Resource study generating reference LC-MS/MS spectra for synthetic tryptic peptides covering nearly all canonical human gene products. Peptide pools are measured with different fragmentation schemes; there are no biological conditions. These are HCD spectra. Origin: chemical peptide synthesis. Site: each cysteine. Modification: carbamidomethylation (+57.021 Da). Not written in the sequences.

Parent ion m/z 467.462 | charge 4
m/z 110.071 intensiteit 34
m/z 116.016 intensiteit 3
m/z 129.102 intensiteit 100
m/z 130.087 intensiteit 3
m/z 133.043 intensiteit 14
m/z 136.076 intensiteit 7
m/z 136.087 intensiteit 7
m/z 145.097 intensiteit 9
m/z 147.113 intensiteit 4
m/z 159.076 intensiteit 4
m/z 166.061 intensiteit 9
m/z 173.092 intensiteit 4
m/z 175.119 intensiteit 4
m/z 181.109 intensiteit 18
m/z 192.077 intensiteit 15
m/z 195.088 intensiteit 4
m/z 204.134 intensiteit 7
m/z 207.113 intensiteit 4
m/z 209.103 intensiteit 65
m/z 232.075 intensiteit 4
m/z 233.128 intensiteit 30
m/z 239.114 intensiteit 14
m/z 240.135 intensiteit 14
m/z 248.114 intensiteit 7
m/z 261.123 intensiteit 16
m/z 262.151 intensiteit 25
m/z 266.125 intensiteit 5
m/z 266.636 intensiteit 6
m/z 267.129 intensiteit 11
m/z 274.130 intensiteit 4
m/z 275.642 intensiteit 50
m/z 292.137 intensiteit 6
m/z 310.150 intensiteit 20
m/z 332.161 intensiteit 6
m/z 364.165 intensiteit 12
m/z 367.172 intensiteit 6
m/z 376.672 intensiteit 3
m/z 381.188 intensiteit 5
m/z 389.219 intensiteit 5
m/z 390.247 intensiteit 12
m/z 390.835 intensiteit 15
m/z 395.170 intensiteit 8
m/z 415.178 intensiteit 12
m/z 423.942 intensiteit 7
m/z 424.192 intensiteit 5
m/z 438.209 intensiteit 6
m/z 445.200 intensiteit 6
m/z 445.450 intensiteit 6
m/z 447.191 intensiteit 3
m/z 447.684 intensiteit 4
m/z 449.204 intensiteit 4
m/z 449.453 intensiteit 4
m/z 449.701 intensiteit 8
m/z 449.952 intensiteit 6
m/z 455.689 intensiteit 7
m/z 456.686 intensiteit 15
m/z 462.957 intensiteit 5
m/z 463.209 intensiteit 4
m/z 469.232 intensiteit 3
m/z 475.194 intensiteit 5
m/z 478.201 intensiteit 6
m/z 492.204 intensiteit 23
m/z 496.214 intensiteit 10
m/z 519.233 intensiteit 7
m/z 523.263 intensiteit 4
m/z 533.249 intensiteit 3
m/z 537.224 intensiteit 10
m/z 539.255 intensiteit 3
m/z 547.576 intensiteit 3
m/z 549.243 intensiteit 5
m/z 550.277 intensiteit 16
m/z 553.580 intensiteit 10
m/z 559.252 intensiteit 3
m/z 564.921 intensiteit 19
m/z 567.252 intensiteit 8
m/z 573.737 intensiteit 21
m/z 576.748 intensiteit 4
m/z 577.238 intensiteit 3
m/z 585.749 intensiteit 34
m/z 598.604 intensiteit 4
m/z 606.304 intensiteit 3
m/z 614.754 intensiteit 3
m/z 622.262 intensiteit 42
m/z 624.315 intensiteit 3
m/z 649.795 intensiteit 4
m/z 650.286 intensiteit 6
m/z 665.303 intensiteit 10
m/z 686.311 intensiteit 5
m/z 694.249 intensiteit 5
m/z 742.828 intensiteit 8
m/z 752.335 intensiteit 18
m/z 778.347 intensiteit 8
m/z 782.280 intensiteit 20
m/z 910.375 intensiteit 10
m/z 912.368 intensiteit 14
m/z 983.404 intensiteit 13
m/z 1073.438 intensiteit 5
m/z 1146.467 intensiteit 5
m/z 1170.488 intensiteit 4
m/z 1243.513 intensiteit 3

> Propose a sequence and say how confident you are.
AHTGEKPYACSDCKSR (confidence 99%)

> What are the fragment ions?
110.071: imm H | 133.043: imm C(cam) | 136.076: imm Y | 159.076: int(TG) | 175.119: y1 | 181.109: a2 | 209.103: b2 | 232.075: int(AC) | 233.128: int(PY-CO) | 239.114: int(HT) | 261.123: int(PY) | 262.151: y2 | 266.636: y4-H2O++ | 267.129: y4-NH3++ | 275.642: y4++ | 292.137: b3-H2O | 310.150: b3 | 332.161: int(PYA) | 367.172: b4 | 376.672: y6++ | 389.219: int(KPY) | 390.247: y3 | 415.178: y10+++ | 447.684: y7-H2O++ | 449.701: y15++++ | 449.952: y15++++ isotope | 456.686: y7++ | 462.957: precursor-H2O++++ | 463.209: precursor-NH3++++ | 469.232: b9-H2O++ | 478.201: b5-H2O | 492.204: y8++ | 496.214: b5 | 533.249: y4-NH3 | 549.243: b10-H2O++ | 550.277: y4 | 553.580: y14+++ | 573.737: y9++ | 606.304: b6-H2O | 622.262: y10++ | 624.315: b6 | 665.303: y5 | 686.311: y11++ | 694.249: int(PYACSD) | 752.335: y6 | 912.368: y7 | 983.404: y8 | 1146.467: y9 | 1243.513: y10